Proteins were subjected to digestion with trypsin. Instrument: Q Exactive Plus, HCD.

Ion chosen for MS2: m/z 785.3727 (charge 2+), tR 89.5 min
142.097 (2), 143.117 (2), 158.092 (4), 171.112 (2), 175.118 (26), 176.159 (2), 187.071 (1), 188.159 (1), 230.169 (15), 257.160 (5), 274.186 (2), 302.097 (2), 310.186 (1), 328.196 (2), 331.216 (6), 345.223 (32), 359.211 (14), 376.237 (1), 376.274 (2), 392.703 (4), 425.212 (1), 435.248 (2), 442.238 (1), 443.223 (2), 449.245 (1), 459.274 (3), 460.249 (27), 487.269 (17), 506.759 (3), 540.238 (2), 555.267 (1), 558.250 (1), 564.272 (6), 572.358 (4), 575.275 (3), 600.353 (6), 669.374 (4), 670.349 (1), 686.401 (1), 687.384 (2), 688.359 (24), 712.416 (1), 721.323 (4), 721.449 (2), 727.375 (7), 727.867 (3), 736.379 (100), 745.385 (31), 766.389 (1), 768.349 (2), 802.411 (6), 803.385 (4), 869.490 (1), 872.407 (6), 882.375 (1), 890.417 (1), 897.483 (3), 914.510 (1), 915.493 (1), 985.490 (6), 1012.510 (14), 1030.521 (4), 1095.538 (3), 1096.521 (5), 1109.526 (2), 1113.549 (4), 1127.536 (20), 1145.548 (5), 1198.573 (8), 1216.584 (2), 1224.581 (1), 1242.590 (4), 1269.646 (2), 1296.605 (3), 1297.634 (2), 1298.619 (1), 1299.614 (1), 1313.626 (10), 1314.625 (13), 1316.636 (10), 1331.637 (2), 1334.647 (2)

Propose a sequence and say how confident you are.
[TMT6plex]-EQIS[Phospho]DIDDAVR
Probability correct: 99%

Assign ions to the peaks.
143.117 -> int. AV-CO | 158.092 -> y1-NH3 | 171.112 -> int. AV | 175.118 -> y1 | 187.071 -> int. DA | 230.169 -> tag ion | 257.160 -> y2-NH3 | 274.186 -> y2 | 302.097 -> int. DDA | 328.196 -> y3-NH3 | 331.216 -> a1 | 345.223 -> y3 | 359.211 -> b1 | 442.238 -> y4-H2O | 443.223 -> y4-NH3 | 459.274 -> a2 | 460.249 -> y4 | 487.269 -> b2 | 558.250 -> y5-NH3 | 572.358 -> a3 | 575.275 -> y5 | 600.353 -> b3 | 669.374 -> b4-H3PO4 | 670.349 -> y6-H2O | 688.359 -> y6 | 736.379 -> prec-H3PO4^2 | 803.385 -> y7 | 872.407 -> y8-H3PO4 | 882.375 -> b5 | 897.483 -> b6-H3PO4 | 985.490 -> y9-H3PO4 | 1012.510 -> b7-H3PO4 | 1113.549 -> y10-H3PO4 | 1127.536 -> b8-H3PO4 | 1198.573 -> b9-H3PO4 | 1297.634 -> b10-H3PO4

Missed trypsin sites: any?
None present.

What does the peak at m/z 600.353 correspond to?
The peak at m/z 600.353 is assigned to b3, which represents the first 3 residues (EQI), charge 1+.

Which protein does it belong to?
Activated RNA polymerase II transcriptional coactivator p15 (SUB1, P53999), residues 115 to 125.